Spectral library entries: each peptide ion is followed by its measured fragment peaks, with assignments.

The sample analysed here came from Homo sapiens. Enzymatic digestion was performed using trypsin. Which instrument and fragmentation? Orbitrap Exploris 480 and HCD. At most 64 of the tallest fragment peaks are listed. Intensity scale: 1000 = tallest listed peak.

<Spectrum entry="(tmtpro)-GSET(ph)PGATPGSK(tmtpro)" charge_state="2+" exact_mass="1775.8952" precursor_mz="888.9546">
<mass_to_charge>136.062 138.055 168.066 179.496 186.077 198.824 204.087 230.170 232.177 233.181 302.508 305.214 352.586 362.236 388.288 449.269 451.319 532.293 538.352 542.786 548.373 550.316 578.310 578.660 595.372 633.345 643.340 661.348 679.359 692.426 698.415 744.497 750.352 789.431 791.425 793.475 815.421 824.034 830.966 839.968 848.975 858.460 864.509 879.940 886.460 921.537 943.479 969.493 984.434 987.507 1000.578 1018.585 1067.471 1101.620 1398.735 1500.783 1517.781 1518.789 1522.794 1523.818</mass_to_charge>
<relInt>46 178 79 41 30 32 71 193 64 75 38 154 37 93 47 87 247 50 106 38 54 52 173 36 52 39 39 1000 126 971 52 52 37 44 67 210 58 38 59 573 265 75 74 56 111 65 60 92 72 206 88 541 65 55 40 52 80 123 99 72</relInt>
<ion>"" "" "" "" "" "" "" "" "" "" "" "tag ion" "" "b1" "" "b2" "y1" "" "y2" "" "" "a3" "b3" "" "y3" "" "" "b4-H3PO4" "" "y4" "" "" "" "" "" "y5" "b6-H3PO4" "" "" "prec-H3PO4 2+" "" "" "y6" "prec-H2O 2+" "b7-H3PO4" "y7" "" "" "b7" "b8-H3PO4" "y8-H2O" "y8" "b8-H2O" "y9-H3PO4" "" "" "" "" "" ""</ion>
</Spectrum>
Match confidence: 99%

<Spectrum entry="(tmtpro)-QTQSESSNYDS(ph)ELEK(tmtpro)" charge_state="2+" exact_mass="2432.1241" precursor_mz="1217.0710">
<mass_to_charge>138.055 144.066 167.034 168.066 179.170 186.076 197.045 204.086 230.170 232.177 233.181 274.092 292.103 305.215 366.140 388.289 405.279 433.273 451.320 534.319 551.346 562.352 580.363 634.385 644.369 662.379 693.445 721.416 749.412 810.798 822.489 850.466 878.455 891.513 909.520 965.484 1006.536 1012.613 1028.527 1035.506 1052.525 1113.644 1114.161 1159.578 1166.559 1168.083 1168.582 1169.603 1170.606 1177.587 1283.651 1329.625 1370.670 1427.630 1444.660 1445.637 1457.720 1458.714 1514.661 1643.721 1674.775 1885.852 2175.001 2179.030</mass_to_charge>
<relInt>687 155 103 313 80 321 71 497 307 133 217 248 76 412 128 236 165 811 1000 317 78 80 459 93 72 377 281 86 158 99 165 86 398 235 76 163 228 95 78 64 112 77 106 229 199 82 954 73 79 359 96 99 62 73 145 188 85 96 69 111 70 82 75 63</relInt>
<ion>"" "" "" "" "" "" "" "" "" "" "" "" "" "tag ion" "" "" "a1" "b1" "y1" "b2" "" "y2-H2O" "y2" "a3" "b3-H2O" "b3" "y3" "a4" "b4" "" "y4" "" "b5" "y5-H3PO4" "" "b6" "y6-H3PO4" "" "" "" "b7" "" "" "" "b8" "prec-H3PO4 2+" "" "y7-H3PO4" "y7-H3PO4 M+1" "" "y8-H3PO4" "b9" "y9-H3PO4" "b10-NH3" "b10" "" "y10-H3PO4" "y10-H3PO4 M+1" "" "" "" "" "" ""</ion>
</Spectrum>
Match confidence: 99%